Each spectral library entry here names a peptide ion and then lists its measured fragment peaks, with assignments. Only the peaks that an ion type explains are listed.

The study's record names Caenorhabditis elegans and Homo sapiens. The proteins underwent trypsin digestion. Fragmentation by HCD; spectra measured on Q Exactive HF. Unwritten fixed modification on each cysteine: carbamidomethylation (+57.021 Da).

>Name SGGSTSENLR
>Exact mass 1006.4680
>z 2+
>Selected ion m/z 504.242
74.0607; 0.163 <Imm-T>
84.0451; 0.166 <Imm-E-H2O>
86.0973; 0.321 <Imm-L/I>
102.0556; 0.277 <Imm-E>
117.0663; 0.396 <a2>
145.0610; 1.000 <b2>
158.0921; 0.156 <y1-NH3>
171.0764; 0.196 <ST-H2O internal>
175.1190; 0.821 <y1>
189.0876; 0.291 <ST internal>
202.0823; 0.548 <b3>
217.0816; 0.233 <SE internal>
288.2034; 0.303 <y2>
402.2469; 0.309 <y3>
531.2892; 0.288 <y4>
618.3206; 0.799 <y5>
719.3701; 0.612 <y6>
806.4091; 0.238 <y7>
863.4201; 0.277 <y8>
Est. probability: 0.99

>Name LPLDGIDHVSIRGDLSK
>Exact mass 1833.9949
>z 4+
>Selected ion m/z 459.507
129.1024; 0.378 <y1-H2O>
130.0865; 0.298 <y1-NH3>
147.1131; 0.432 <y1>
183.1494; 1.000 <a2>
201.1237; 0.176 <SI internal>
211.1445; 0.312 <b2>
229.1182; 0.185 <LD internal>
234.1451; 0.240 <y2>
253.0933; 0.198 <DH internal>
286.1404; 0.154 <LDG internal>
326.1721; 0.127 <PLD internal>
347.2286; 0.205 <y3>
431.2330; 0.207 <b8++>
438.2508; 0.161 <y8++>
466.2569; 0.115 <y13+++>
487.7871; 0.174 <y9++>
504.5987; 0.126 <y14+++>
556.3146; 0.341 <y10++>
611.3053; 0.113 <PLDGID internal>
613.8304; 0.272 <y11++>
698.8827; 0.255 <y13++>
747.3936; 0.141 <y14-H2O++>
756.3931; 0.412 <y14++>
812.9346; 0.146 <y15++>
875.4925; 0.342 <y8>
974.5688; 0.201 <y9>
Est. probability: 0.99

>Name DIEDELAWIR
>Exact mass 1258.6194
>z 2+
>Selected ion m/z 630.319
88.0398; 0.021 <a1>
102.0555; 0.052 <Imm-E>
158.0923; 0.013 <y1-NH3>
159.0915; 0.039 <Imm-W>
175.1191; 0.160 <y1>
201.1235; 1.000 <a2>
215.1388; 0.023 <IE-CO internal>
227.0661; 0.030 <ED-H2O internal>
229.1183; 0.167 <b2>
243.1343; 0.024 <IE internal>
245.0766; 0.059 <ED internal>
258.1241; 0.018 <AW internal>
271.1773; 0.034 <y2-NH3>
288.2032; 0.072 <y2>
356.1084; 0.033 <EDE-H2O internal>
358.1611; 0.043 <b3>
374.1188; 0.026 <EDE internal>
429.2002; 0.017 <DELA internal>
457.2547; 0.029 <y3-NH3>
473.1888; 0.022 <b4>
474.2835; 0.112 <y3>
528.2913; 0.013 <y4-NH3>
545.3202; 0.170 <y4>
658.4058; 0.126 <y5>
769.4402; 0.021 <y6-H2O>
787.4465; 0.129 <y6>
902.4744; 0.163 <y7>
1013.5060; 0.041 <y8-H2O>
1031.5170; 0.266 <y8>
Est. probability: 0.99

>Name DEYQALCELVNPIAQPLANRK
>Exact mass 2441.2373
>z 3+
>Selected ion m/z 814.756
183.1493; 0.671 <PI-CO internal>
200.1025; 0.127 <QA internal>
211.1442; 0.324 <PI internal>
217.0818; 0.481 <a2>
245.0767; 0.850 <b2>
290.0806; 0.383 <CE internal>
292.1291; 0.511 <YQ internal>
363.1655; 0.144 <YQA internal>
403.1638; 0.724 <LCE internal>
408.1401; 0.246 <b3>
488.2997; 0.126 <y4>
516.2495; 0.115 <LCEL internal>
554.3374; 0.217 <y10++>
607.2355; 0.226 <b5>
611.3613; 0.120 <y11++>
698.4318; 0.868 <y6>
826.4940; 0.278 <y7>
861.9666; 0.164 <y15++>
897.5282; 0.589 <y8>
954.0294; 0.115 <y17++>
1107.6633; 1.000 <y10>
1221.7075; 0.677 <y11>
1320.7723; 0.281 <y12>
Est. probability: 0.99

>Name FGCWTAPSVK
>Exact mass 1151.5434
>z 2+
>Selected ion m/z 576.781
84.0815; 0.118 <Imm-K-NH3>
120.0810; 1.000 <Imm-F>
129.1023; 0.211 <y1-H2O>
130.0868; 0.124 <y1-NH3>
133.0431; 0.474 <Imm-C(cam)>
147.1129; 0.223 <y1>
159.0918; 0.113 <Imm-W>
177.1022; 0.125 <a2>
185.0918; 0.088 <PS internal>
205.0976; 0.119 <b2>
246.1819; 0.069 <y2>
337.1334; 0.072 <a3>
365.1277; 0.227 <b3>
430.2663; 0.580 <y4>
501.3040; 0.169 <y5>
602.3516; 0.295 <y6>
788.4338; 0.206 <y7>
1005.4813; 0.083 <y9>
Est. probability: 0.99

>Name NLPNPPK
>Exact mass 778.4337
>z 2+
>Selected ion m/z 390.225
70.0658; 0.443 <Imm-P>
84.0814; 0.204 <Imm-K-NH3>
86.0970; 1.000 <Imm-L/I>
129.1024; 0.240 <y1-H2O>
130.0864; 0.158 <y1-NH3>
147.1128; 0.270 <y1>
200.1396; 0.611 <a2>
212.1033; 0.148 <PN internal>
244.1657; 0.114 <y2>
276.6609; 0.073 <y5++>
341.2180; 0.623 <y3>
552.3146; 0.140 <y5>
Est. probability: 0.95